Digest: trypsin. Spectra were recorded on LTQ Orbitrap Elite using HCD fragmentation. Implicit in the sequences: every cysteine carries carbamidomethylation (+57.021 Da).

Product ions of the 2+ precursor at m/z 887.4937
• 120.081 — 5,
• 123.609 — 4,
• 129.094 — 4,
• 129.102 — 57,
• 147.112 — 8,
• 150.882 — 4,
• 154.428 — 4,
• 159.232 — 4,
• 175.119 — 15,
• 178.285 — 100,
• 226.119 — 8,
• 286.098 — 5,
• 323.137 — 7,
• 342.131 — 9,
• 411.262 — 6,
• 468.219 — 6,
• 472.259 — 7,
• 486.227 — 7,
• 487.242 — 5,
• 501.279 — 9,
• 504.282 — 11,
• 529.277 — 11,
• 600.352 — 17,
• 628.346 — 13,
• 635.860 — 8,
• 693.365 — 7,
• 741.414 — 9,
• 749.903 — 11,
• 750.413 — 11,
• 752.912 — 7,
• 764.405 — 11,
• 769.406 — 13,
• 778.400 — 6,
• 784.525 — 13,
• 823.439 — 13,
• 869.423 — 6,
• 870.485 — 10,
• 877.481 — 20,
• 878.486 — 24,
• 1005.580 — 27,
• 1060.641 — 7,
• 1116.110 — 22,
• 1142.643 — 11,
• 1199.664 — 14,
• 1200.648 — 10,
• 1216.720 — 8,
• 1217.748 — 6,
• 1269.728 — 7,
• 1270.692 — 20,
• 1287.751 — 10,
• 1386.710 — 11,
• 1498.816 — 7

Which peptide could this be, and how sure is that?
KFLDAGHKLNFAVASR
Probability correct: 0.99
Other candidates: none

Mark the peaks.
120.081 immonium F | 175.119 y1 | 504.282 b4 | 635.860 y12++ | 693.365 y13++ | 749.903 y14++ | 764.405 y7 | 769.406 b7 | 823.439 y15++ | 877.481 y8 | 878.486 prec-H2O++ | 1005.580 y9 | 1142.643 y10 | 1199.664 y11 | 1270.692 y12 | 1498.816 y14

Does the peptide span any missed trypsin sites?
Missed sites: 2, after K1 and K8.

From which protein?
Protein disulfide-isomerase A3 (Pdia3, P27773), residues 289 to 304.

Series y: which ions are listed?
y1, y7, y8, y9, y10, y11, y12, y13, y14 and y15.

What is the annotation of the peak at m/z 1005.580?
m/z 1005.580 represents y9, namely the last 9 residues (KLNFAVASR), charge 1+.